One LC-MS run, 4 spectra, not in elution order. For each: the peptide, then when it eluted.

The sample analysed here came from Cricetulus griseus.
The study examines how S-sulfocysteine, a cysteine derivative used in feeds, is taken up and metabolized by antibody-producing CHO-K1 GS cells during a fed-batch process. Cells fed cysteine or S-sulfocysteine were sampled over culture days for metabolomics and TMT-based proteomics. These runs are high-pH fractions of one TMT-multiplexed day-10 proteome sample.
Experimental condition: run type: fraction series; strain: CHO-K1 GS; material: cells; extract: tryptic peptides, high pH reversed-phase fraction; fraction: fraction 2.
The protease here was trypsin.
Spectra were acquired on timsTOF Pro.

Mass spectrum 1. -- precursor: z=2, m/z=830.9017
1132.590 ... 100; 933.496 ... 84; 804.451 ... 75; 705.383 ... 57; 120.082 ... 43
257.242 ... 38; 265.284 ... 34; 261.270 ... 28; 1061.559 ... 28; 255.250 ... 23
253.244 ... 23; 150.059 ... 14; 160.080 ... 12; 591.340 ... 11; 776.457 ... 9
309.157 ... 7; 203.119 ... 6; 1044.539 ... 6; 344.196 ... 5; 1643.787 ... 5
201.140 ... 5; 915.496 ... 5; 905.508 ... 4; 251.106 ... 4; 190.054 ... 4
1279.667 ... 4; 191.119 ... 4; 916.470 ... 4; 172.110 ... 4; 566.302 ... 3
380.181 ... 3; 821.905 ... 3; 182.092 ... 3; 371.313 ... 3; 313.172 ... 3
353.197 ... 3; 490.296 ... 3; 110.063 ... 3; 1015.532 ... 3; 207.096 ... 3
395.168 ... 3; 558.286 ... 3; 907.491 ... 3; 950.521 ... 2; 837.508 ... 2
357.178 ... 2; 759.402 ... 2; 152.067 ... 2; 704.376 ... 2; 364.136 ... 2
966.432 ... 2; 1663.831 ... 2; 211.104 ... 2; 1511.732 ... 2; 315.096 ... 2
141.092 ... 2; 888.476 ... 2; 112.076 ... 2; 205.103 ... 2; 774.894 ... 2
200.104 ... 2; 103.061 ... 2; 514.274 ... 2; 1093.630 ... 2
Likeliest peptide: [TMTpro]-NATNVEQAFMTM, probability 0.99
Assignments:
150.06 → y1
251.11 → y2
490.30 → b2
591.34 → b3
705.38 → b4
804.45 → b5
933.50 → b6
1061.56 → b7
1132.59 → b8
1279.67 → b9
1511.73 → b11
364.14 → y3-H2O
915.50 → b6-H2O
916.47 → b6-NH3
1044.54 → b7-NH3
776.46 → a5
821.91 → p-H2O++
172.11 → int QA-CO
200.10 → int QA
357.18 → int VEQ
120.08 → F immonium
Recorded at 139.7 min

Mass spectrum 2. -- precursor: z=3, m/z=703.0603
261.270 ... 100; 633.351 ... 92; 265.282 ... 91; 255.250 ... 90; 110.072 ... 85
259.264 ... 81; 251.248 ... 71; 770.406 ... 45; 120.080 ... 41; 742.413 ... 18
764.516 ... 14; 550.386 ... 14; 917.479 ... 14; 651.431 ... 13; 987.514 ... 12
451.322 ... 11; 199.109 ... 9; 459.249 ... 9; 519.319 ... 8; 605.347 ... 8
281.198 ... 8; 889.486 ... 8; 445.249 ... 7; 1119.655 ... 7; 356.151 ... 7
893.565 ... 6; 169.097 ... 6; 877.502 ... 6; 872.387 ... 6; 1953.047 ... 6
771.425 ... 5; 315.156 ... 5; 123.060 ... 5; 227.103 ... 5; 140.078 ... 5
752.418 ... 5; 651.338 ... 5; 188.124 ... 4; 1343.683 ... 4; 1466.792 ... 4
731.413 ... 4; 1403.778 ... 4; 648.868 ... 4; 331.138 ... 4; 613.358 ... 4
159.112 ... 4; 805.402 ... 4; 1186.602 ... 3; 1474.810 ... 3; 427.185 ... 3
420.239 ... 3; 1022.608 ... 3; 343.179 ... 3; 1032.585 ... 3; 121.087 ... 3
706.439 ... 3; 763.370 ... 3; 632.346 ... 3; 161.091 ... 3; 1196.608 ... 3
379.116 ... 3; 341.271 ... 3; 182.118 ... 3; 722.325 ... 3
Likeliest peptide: [TMTpro]-DVNHFAPEELTVK[TMTpro], probability 0.99
Assignments:
451.32 → y1
550.39 → y2
651.43 → y3
764.52 → y4
893.57 → y5
1022.61 → y6
1119.66 → y7
1474.81 → y10
420.24 → b1
519.32 → b2
633.35 → b3
770.41 → b4
917.48 → b5
459.25 → b5++
1196.61 → b8-H2O
605.35 → a3
742.41 → a4
889.49 → a5
110.07 → H immonium
120.08 → F immonium
Recorded at 104.8 min

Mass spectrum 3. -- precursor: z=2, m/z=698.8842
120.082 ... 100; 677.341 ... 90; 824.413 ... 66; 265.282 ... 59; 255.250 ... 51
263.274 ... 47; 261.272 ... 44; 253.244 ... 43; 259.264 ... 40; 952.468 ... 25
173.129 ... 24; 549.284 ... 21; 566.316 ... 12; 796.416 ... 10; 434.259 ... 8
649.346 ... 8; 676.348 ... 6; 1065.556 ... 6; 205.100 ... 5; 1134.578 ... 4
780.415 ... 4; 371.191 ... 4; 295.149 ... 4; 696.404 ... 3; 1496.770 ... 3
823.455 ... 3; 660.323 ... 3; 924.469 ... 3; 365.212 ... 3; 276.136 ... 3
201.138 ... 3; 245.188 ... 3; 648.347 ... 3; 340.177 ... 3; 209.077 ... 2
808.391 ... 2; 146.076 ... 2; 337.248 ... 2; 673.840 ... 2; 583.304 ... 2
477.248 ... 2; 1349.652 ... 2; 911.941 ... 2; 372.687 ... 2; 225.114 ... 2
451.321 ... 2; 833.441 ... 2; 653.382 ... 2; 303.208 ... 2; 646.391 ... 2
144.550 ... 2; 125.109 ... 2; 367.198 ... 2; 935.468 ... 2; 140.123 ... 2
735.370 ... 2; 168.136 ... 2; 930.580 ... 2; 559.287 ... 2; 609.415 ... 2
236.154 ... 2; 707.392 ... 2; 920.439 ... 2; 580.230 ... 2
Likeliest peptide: [TMTpro]-EDQFQLSLL, probability 0.99
Assignments:
245.19 → y2
434.26 → b1
549.28 → b2
677.34 → b3
824.41 → b4
952.47 → b5
1065.56 → b6
660.32 → b3-NH3
1134.58 → b7-H2O
649.35 → a3
796.42 → a4
276.14 → int QF
120.08 → F immonium
Recorded at 156.2 min

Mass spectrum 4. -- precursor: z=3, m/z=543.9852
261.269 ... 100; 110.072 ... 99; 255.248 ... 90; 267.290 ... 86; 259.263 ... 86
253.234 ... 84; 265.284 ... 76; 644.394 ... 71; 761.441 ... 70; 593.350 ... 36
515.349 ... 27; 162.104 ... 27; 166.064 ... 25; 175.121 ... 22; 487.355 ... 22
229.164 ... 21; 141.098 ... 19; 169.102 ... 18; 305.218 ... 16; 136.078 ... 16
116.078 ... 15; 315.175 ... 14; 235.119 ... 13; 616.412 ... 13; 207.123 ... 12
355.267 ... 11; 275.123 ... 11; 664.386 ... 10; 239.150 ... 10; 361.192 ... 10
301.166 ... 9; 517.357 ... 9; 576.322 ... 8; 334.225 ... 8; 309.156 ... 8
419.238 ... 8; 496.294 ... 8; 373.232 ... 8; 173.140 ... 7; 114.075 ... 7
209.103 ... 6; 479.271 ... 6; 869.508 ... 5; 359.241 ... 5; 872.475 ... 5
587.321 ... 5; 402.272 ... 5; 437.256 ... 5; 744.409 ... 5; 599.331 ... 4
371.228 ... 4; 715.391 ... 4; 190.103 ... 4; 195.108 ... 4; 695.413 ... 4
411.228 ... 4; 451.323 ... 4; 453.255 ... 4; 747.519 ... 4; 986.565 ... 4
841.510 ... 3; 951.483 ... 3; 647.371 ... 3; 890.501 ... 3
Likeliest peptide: [TMTpro]-PLEPQPAPHLAR, probability 0.99
Assignments:
175.12 → y1
359.24 → y3
496.29 → y4
593.35 → y5
664.39 → y6
761.44 → y7
986.57 → y9
402.27 → b1
515.35 → b2
644.39 → b3
869.51 → b5
479.27 → y4-NH3
576.32 → y5-NH3
647.37 → y6-NH3
744.41 → y7-NH3
872.48 → y8-NH3
487.36 → a2
841.51 → a5
419.24 → int APHL
110.07 → H immonium
Recorded at 72.4 min